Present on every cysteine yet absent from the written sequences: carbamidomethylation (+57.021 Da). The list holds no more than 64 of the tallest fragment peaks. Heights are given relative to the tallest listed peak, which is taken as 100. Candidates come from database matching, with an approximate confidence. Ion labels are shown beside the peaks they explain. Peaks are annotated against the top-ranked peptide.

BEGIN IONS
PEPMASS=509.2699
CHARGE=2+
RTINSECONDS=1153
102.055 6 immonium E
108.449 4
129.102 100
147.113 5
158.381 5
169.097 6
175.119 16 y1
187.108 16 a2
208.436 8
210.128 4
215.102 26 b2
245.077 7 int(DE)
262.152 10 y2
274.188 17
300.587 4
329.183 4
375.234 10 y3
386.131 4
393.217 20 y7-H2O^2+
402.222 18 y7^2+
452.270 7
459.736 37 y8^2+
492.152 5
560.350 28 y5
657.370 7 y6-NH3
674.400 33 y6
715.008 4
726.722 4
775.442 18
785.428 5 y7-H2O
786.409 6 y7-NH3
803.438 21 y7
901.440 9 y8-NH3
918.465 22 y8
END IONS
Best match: VDENGKISR - 0.99
Elemental formula: C41H72N14O16
Theoretical neutral mass: 1016.5251 Da
Precursor mass error: +0.2 ppm
Share of listed intensity explained: 60%
Bond coverage: 7 of 8
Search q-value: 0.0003
Protein: Ubiquitin-ribosomal protein eS31 fusion protein (RPS27A, P62979)
Residues: 108-116
Taxon: Homo sapiens
Residues the ladder does not order: G5-K6

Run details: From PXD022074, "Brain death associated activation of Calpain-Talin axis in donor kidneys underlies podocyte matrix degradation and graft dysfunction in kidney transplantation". This one is from Homo sapiens. Sample conditions: run type: fraction series; material: kidney cortex biopsy, pooled; fraction: gel slice 23. Enzyme used for proteolysis: trypsin. Measurements were performed with Q Exactive HF as the instrument.